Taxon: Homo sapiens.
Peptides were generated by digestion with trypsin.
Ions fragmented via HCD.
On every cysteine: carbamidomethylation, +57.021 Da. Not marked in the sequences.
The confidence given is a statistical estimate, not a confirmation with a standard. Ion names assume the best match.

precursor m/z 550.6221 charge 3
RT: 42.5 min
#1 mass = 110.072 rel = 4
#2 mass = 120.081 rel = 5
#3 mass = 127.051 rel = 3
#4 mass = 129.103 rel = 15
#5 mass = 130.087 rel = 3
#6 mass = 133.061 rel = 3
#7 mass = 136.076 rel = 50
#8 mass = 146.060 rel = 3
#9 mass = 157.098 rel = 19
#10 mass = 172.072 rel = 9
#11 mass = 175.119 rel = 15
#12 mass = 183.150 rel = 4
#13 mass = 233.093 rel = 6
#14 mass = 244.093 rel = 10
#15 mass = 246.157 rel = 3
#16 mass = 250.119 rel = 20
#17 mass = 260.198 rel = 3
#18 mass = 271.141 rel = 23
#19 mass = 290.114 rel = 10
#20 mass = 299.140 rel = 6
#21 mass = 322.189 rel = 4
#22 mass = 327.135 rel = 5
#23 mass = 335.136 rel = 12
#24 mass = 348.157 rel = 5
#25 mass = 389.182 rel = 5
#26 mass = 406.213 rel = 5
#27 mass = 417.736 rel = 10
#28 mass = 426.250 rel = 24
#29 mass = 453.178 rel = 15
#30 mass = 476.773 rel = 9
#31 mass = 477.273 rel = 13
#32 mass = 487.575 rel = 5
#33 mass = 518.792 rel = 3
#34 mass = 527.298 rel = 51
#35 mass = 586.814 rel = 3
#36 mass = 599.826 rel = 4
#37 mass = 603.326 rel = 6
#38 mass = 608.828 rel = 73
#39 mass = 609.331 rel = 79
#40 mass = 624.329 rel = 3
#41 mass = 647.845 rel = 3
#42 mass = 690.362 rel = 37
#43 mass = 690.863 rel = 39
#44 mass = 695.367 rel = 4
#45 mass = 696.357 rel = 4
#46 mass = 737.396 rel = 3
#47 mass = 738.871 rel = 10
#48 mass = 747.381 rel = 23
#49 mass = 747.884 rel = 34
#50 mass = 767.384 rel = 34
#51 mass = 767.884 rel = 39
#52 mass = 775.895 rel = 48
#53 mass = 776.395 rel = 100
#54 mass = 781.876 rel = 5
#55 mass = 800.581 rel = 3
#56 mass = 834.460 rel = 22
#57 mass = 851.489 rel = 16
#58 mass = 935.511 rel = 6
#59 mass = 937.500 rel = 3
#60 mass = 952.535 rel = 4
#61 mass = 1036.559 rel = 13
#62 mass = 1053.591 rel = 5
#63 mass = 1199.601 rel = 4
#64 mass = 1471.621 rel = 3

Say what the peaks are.
y1 +R 175.12, y2 +F 322.19, y6 851.49, y6 2+ 426.25, y7 +T 952.54, y7 2+ 476.77, y8 +T 1053.59, y8 2+ 527.30, y9 2+ +Y 608.83, y10 2+ +Y 690.36, y11 2+ +N 747.38, y12 2+ +G 775.90, b2 +VG 157.10, b3 +N 271.14, y4-NH3 624.33, y6-NH3 834.46, y6-NH3 2+ 417.74, y7-NH3 935.51, y8-NH3 1036.56, y9-H2O 2+ 599.83, y11-NH3 2+ 738.87, y12-NH3 2+ 767.38, a2 129.10, internal GN 172.07, internal YY-CO 299.14, internal YY 327.14, internal GNY 335.14, F immonium 120.08, Y immonium 136.08, y9 2+ 13C 609.33, y10 2+ 13C 690.86, y11 2+ 13C 747.88, y12-NH3 2+ 13C 767.88

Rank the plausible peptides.
VGNYYTTPIYRFR
Certainty: confident
Other possibilities: none

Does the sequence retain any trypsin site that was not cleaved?
missed=1; after R11.

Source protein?
Probable splicing factor YJU2B (YJU2B, P13994), residues 76 to 88.

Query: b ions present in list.
b2 and b3.